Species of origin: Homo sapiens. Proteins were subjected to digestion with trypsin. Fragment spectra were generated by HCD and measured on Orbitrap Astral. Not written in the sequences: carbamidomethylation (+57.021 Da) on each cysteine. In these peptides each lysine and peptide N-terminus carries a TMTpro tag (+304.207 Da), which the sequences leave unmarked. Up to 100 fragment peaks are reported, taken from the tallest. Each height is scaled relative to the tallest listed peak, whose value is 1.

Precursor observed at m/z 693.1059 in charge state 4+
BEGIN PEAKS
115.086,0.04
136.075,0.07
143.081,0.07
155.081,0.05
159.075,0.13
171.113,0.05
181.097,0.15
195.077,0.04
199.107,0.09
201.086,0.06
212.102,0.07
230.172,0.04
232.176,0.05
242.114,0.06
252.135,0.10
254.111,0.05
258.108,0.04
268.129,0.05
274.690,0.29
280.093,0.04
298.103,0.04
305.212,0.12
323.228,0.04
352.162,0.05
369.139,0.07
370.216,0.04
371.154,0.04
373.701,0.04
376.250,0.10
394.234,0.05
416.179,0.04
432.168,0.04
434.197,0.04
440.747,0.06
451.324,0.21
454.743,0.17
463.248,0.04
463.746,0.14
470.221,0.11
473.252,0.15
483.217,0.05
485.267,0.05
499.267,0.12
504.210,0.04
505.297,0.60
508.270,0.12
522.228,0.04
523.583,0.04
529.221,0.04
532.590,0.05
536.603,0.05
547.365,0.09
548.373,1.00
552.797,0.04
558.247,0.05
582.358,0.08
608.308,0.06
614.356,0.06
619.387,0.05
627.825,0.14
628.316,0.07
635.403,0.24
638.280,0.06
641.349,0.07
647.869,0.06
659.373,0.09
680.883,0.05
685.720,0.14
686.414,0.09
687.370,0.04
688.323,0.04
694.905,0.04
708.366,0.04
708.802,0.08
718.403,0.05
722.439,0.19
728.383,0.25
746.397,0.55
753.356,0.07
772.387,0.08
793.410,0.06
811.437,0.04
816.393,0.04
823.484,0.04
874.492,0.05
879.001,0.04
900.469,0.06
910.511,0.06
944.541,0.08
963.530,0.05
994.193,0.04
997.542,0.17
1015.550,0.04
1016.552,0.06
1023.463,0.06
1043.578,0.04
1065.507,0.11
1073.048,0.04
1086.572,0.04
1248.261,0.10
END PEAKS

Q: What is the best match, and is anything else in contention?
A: AEPGSPTAAEGEAASAASSTSSPK
Reliability: 99%
Alternative assignments: n/a

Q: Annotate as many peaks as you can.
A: 115.09 [int. AA-CO], 143.08 [int. AA], 155.08 [int. PG], 159.08 [int. AS], 171.11 [int. PT-CO], 181.10 [int. PT-H2O], 199.11 [int. PT], 201.09 [int. AE], 242.11 [int. PGS], 258.11 [int. AEG], 274.69 [y2++], 305.21 [whole tag], 371.15 [int. EPGS], 376.25 [b1], 451.32 [y1], 470.22 [int. PTAAE], 505.30 [b2], 548.37 [y2], 635.40 [y3], 641.35 [b4-H2O], 659.37 [b4], 718.40 [a5], 722.44 [y4], 728.38 [b5-H2O], 746.40 [b5], 823.48 [y5], 910.51 [y6], 997.54 [y7], 1015.55 [b8], 1086.57 [b9]

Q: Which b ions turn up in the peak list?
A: b1, b2, b4, b5, b8 and b9.

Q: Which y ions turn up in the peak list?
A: y1, y2, y3, y4, y5, y6 and y7.